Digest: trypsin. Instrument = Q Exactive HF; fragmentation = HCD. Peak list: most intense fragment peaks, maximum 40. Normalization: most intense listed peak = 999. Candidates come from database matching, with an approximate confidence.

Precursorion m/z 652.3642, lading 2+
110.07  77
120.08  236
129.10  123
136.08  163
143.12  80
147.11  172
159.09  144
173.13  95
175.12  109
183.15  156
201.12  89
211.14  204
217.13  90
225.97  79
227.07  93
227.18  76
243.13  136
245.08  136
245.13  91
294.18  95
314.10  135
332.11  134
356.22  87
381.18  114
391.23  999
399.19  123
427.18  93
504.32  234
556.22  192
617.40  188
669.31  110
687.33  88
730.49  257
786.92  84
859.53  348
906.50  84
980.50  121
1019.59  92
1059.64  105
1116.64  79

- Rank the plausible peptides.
  #1 EN[+0.9840]SLELIIPFK 0.95

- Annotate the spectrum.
  - 147.11: y1
- 294.18: y2
- 391.23: y3
- 504.32: y4
- 617.40: y5
- 730.49: y6
- 859.53: y7
- 1059.64: y9
- 245.08: b2
- 332.11: b3
- 687.33: b6
- 129.10: y1-H2O
- 227.07: b2-H2O
- 314.10: b3-H2O
- 427.18: b4-H2O
- 556.22: b5-H2O
- 669.31: b6-H2O
- 173.13: int. SL-CO
- 183.15: int. IP-CO
- 201.12: int. SL
- 211.14: int. IP
- 217.13: int. PF-CO
- 227.18: int. LI
- 243.13: int. LE
- 245.13: int. PF
- 356.22: int. LEL
- 120.08: imm F

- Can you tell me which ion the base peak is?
  The annotation at m/z 391.23 is y3, which stands for the last 3 residues (PFK), charge 1+.

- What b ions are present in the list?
  b2, b3 and b6.

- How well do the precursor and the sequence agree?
  By calculation the m/z is 652.3608, which means an error of +5.2 ppm.